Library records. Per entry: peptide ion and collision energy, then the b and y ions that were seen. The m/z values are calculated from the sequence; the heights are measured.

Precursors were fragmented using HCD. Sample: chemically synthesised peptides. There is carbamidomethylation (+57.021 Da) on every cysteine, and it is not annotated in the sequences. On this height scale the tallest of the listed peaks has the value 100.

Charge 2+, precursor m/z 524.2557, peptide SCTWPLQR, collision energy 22
513.314, 100 y4
800.441, 64 y6
248.070, 43 b2
699.394, 34 y5
349.118, 25 b3
535.197, 11 b4
480.740, 7 y7++
175.119, 5 y1
303.178, 3 y2
400.724, 3 y6++
416.262, 3 y3
257.161, 1 y4++
350.200, 1 y5++
873.392, 1 b7

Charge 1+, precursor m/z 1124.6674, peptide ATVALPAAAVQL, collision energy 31
343.198, 100 b4
669.393, 91 y7
456.282, 39 b5
272.160, 36 b3
766.446, 16 b9
695.409, 15 b8
260.160, 14 y2
782.477, 11 y8
624.372, 10 b7
359.229, 9 y3
865.514, 7 b10
501.303, 6 y5
173.092, 4 b2
553.334, 4 b6
430.266, 3 y4

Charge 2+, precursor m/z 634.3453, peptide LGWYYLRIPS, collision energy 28
203.103, 100 y2
748.435, 84 y6
911.499, 75 y7
357.192, 48 b3
585.372, 43 y5
1065.588, 37 b8
472.288, 27 y4
952.504, 20 b7
1154.599, 18 y9
476.756, 14 b7++
549.293, 14 y8++
520.255, 11 b4
316.187, 10 y3
171.113, 8 b2
1097.578, 6 y8
683.319, 5 b5
533.298, 4 b8++
456.253, 3 y7++
581.824, 3 b9++
796.403, 2 b6